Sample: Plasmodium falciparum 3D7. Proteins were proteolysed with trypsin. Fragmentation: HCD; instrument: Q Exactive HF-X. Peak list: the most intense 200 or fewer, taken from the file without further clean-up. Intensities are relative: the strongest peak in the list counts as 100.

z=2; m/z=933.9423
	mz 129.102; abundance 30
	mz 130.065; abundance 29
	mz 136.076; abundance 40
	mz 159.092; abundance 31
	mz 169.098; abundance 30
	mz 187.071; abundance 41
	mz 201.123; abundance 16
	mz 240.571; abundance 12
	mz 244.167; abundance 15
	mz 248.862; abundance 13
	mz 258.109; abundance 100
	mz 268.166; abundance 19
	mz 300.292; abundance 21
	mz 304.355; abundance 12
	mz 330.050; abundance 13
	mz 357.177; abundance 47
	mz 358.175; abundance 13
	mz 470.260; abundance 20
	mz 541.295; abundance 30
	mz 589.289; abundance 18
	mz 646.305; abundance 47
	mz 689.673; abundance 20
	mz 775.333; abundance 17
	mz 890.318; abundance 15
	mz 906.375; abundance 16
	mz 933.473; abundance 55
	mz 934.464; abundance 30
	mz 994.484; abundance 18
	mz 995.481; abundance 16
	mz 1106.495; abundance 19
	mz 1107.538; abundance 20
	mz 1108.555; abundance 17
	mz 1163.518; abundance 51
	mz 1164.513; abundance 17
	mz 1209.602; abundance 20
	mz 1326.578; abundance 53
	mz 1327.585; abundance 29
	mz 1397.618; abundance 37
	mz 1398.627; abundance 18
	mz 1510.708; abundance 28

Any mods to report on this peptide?
No reportable modification.

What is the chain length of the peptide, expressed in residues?
18 residues in total.

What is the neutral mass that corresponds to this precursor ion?
M = (m/z − 1.00728) × 2 = 1865.870 Da.

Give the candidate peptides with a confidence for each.
DAAVLAYGSIMEGPDTEK (99%)

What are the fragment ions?
  258.109 b3
  1326.578 y12
  1163.518 y11
  646.305 y6
  357.177 b4
  187.071 b2
  136.076 imm. Y
  1397.618 y13
  541.295 b6
  129.102 y1-H2O
  1327.585 y12 13C
  1510.708 y14
  470.260 b5
  1106.495 y10
  589.289 y5
  1398.627 y13 13C
  775.333 y7
  1164.513 y11 13C
  201.123 internal SI
  906.375 y8

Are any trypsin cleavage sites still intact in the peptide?
Zero missed sites.

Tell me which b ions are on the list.
b2, b3, b4, b5 and b6.